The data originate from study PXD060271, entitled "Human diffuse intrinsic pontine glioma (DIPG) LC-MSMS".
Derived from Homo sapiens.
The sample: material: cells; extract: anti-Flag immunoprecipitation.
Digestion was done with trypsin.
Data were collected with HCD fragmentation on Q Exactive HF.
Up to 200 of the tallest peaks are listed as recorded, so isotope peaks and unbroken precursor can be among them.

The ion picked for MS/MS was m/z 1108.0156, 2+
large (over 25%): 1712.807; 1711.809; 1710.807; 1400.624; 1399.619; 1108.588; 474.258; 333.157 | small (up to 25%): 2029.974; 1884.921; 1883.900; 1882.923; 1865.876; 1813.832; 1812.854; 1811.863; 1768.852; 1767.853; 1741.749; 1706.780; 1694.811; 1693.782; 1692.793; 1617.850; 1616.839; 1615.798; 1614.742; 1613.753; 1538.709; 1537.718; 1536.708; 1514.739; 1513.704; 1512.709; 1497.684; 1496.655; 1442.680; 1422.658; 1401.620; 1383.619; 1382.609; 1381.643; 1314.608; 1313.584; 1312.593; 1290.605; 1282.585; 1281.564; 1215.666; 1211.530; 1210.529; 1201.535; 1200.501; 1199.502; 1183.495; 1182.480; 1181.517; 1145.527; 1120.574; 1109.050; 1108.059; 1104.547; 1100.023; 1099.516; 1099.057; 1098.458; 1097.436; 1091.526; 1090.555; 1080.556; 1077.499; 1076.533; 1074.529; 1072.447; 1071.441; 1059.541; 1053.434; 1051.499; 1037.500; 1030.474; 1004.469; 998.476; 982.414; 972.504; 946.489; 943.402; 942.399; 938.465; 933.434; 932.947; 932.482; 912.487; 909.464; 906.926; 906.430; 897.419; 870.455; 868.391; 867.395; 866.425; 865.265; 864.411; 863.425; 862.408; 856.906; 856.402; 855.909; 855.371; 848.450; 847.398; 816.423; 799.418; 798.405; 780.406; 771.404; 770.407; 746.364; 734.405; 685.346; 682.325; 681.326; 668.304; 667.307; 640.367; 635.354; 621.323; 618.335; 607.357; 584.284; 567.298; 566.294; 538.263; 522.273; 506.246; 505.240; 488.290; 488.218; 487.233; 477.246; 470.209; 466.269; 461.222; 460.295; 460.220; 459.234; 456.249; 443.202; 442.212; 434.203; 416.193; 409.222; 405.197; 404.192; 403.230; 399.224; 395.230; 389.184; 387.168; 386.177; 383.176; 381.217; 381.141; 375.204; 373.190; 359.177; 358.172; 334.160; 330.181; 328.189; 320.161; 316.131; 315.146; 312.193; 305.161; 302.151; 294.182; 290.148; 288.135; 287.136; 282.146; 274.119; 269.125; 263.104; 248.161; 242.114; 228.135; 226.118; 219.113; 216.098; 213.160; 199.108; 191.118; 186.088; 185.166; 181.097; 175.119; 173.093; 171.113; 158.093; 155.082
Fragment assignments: y1 +R (175.12) | y2 +D (290.15) | y3 +L (403.23) | y4 +Y (566.29) | y5 +D (681.33) | y6 +C[+71.0371] (855.37) | y7 +S (942.40) | y8 +E (1071.44) | y9 +Q (1199.50) | y10 +L (1312.59) | y11 +S (1399.62) | y12 +I (1512.71) | y13 +T (1613.75) | y14 +P (1710.81) | y14^2 (855.91) | y15 +T (1811.86) | y15^2 (906.43) | y16 +A (1882.92) | y17 +F (2029.97) | b2 +NA (186.09) | b3 +F (333.16) | b4 +A (404.19) | b5 +T (505.24) | b8 +PTI (816.42) | y8-18 (1053.43) | y9-17 (1182.48) | y11-17 (1382.61) | y14-18 (1692.79) | y14-17 (1693.78) | y14-17^2 (847.40) | y15-18^2 (897.42) | y16-17 (1865.88) | y16-18^2 (932.95) | y16-17^2 (933.43) | b3-18 (315.15) | b3-17 (316.13) | b4-18 (386.18) | b4-17 (387.17) | b5-18 (487.23) | b5-17 (488.22) | b6-18 (584.28) | b8-18 (798.41) | a2 (158.09) | a3 (305.16) | a5 (477.25) | parent-17^2 (1099.52) | AT-18 internal (155.08) | TP-28 internal (171.11) | AT internal (173.09) | TP-18 internal (181.10) | AF-28 internal (191.12) | TP internal (199.11) | AF internal (219.11) | PTI-18 internal (294.18) | FAT-18 internal (302.15) | PTI internal (312.19) | FAT internal (320.16) | PTIS internal (399.22) | PTISLQ internal (640.37) | b3 isotope (334.16) | b4 isotope (405.20) | b5 isotope (506.25) | y4 isotope (567.30) | y5 isotope (682.33) | y15^2 isotope (906.93) | y7 isotope (943.40) | y8 isotope (1072.45) | parent-17^2 isotope (1100.02) | y9 isotope (1200.50) | y11-17 isotope (1383.62) | y11 isotope (1400.62) | y11 2nd isotope (1401.62) | y12 isotope (1513.70) | y14 isotope (1711.81) | y14 2nd isotope (1712.81) | y15 isotope (1812.85)
Best candidate: NAFATPTISLQESC[+71.0371]DYLDR - 90%
Modified residues: propionamide on C14; Theoretical neutral mass: 2214.0263 Da; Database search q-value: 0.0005; From protein: Transcription elongation factor SPT6 (SUPT6H, Q7KZ85); Measured neutral mass: 2214.017 Da